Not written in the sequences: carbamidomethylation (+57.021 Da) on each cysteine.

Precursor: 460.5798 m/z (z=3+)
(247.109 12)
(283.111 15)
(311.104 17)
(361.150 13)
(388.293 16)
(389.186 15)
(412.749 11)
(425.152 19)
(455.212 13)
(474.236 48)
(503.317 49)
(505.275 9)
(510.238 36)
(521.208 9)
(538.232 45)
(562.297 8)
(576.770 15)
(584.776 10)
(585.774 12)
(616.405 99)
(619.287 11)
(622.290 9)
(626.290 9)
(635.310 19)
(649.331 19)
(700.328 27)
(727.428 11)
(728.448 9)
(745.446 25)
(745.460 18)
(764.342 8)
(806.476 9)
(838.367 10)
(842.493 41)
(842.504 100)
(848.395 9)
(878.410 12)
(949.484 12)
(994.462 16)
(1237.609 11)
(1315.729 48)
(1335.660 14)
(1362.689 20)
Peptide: M[+15.9949]YNIPELDIKK, probability 99%
Modifications: oxidation on M1 | Chemical formula: C62H102N14O19S | Precursor error: +0.7 ppm | Protein match: Internal (Core) protein (A0A6M4B765) | Precursor neutral mass: 1378.718 Da | Residues the ladder does not order: M1-Y2, I9-K11
Peak identities:
247.109: b2-64
283.111: a2
311.104: b2
361.150: b3-64
388.293: y3
412.749: y7-18^2
425.152: b3
455.212: internal PELD
474.236: b4-64
503.317: y4
510.238: a4
521.208: b4-17
538.232: b4
616.405: y5
700.328: b6-64
727.428: y6-18
745.446: y6
764.342: b6
842.493: y7

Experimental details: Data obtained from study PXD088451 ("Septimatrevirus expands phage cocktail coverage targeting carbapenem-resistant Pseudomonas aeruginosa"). Peptides were generated by digestion with trypsin. These spectra were measured on timsTOF HT.